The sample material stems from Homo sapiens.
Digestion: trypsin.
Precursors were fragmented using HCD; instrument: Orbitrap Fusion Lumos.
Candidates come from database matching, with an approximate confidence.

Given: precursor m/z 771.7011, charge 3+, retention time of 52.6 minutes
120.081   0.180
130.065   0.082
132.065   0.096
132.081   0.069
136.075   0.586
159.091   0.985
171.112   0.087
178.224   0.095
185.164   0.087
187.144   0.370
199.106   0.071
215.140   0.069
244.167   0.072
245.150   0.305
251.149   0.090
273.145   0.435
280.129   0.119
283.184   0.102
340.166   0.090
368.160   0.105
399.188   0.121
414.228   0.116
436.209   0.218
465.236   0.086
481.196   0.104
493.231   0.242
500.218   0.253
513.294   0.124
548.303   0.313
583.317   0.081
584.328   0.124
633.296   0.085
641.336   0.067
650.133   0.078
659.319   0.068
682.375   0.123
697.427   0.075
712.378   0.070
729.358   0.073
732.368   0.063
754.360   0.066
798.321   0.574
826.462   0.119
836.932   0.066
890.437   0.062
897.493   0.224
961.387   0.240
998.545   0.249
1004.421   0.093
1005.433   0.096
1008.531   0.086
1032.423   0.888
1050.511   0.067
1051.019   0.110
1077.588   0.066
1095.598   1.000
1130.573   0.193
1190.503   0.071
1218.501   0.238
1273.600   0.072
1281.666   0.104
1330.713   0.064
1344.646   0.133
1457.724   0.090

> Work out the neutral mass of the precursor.
2312.081 Da, obtained as 3 × (m/z − 1.00728).

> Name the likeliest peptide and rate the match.
HLC(+57.02)GDTNYAWPTAEIAVMGAK(+8.01), 99%

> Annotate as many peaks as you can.
y11	1095.60
W immonium	159.09
b9	1032.42
Y immonium	136.08
b7	798.32
y11^2	548.30
y10	998.55
b8	961.39
b10	1218.50
y9	897.49
y5	513.29
y6	584.33
internal-PTAE	399.19
y8	826.46
y4	414.23
b8^2	481.20
y12	1281.67
y3	283.18
a9 isotope	1005.43
a9	1004.42
b2	251.15
internal-AV	171.11
y7	697.43
a10	1190.50
y4-17^2	199.11
y12^2	641.34
y11-18	1077.59